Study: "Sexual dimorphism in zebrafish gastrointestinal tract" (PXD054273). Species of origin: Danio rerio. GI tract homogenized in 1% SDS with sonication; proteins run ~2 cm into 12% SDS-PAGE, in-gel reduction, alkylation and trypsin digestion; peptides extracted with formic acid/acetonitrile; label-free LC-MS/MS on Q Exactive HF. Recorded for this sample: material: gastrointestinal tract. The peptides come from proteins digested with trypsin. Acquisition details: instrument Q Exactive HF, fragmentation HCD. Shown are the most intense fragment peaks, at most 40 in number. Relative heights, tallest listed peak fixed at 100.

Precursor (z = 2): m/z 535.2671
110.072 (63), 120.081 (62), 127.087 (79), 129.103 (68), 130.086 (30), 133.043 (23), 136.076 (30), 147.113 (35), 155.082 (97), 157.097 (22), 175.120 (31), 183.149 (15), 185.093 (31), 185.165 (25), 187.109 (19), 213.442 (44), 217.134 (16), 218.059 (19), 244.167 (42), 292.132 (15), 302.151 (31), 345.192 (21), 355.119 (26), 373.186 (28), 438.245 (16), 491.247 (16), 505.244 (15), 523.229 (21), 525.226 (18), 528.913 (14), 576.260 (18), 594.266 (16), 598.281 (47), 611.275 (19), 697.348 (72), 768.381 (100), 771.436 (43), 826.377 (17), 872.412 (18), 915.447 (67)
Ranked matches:
#1 GPFAVC(+57.02)H(+57.02)PK | strong, 90%
Mods: carbamidomethylation on C6 and carbamidomethylation on H7; Chemical formula: C48H72N14O12S; Monoisotopic mass: 1068.5175 Da; Explained intensity: 68%; Bonds covered: 7 of 8; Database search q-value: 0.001; Protein match: Zonadhesin, like isoform X1 (zanl, A0AC58FX22); Measured neutral mass: 1068.520 Da
Peak assignments:
mz,ion
768.381,y6
155.082,b2
127.087,a2
697.348,y5
129.103,y1-H2O
915.447,y7
110.072,Imm-H
120.081,Imm-F
598.281,y4
244.167,y2
147.113,y1
302.151,b3
130.086,y1-NH3
373.186,b4
355.119,internal-C(+57.02)H(+57.02)
133.043,Imm-C(cam)
345.192,a4
525.226,internal-AVC(+57.02)H(+57.02)
826.377,b7
438.245,y3